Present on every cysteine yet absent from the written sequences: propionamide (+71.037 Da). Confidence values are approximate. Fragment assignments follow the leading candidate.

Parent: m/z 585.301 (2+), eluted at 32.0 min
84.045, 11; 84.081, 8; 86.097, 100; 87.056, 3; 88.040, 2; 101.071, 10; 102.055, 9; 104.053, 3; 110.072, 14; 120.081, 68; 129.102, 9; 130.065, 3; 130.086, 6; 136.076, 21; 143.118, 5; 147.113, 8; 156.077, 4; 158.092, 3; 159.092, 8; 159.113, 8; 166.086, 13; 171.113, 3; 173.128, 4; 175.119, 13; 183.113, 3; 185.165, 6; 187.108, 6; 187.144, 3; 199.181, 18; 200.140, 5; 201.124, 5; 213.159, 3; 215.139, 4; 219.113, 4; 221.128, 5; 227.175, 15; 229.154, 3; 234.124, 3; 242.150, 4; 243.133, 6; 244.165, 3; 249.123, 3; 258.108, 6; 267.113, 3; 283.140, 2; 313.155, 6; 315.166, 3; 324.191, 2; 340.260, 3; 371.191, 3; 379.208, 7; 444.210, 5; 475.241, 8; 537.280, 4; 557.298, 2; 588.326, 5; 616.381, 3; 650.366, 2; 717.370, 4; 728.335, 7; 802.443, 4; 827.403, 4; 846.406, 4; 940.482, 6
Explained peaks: {"86.097": "Imm-L/I", "175.119": "y1", "84.045": "a1", "101.071": "Imm-Q", "102.055": "Imm-E", "475.241": "y4", "159.092": "Imm-W", "588.326": "y5", "717.370": "y6", "846.406": "y7", "183.113": "a2", "158.092": "y1-NH3", "324.191": "b3"}
Best hit: [Gln->pyro-Glu]-QVIEELGGWR
Probability: 99%
Calculated mass: 1168.5877 Da; Matched intensity: 34%; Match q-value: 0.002; Organism: Homo sapiens

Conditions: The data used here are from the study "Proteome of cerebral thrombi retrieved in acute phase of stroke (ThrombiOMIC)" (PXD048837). Species: Homo sapiens. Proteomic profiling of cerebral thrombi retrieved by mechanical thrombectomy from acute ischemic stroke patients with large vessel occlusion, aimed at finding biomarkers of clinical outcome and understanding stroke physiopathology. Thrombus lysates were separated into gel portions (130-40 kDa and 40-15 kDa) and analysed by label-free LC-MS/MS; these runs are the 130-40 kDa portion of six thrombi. The protease here was trypsin. Acquired on Q Exactive with HCD.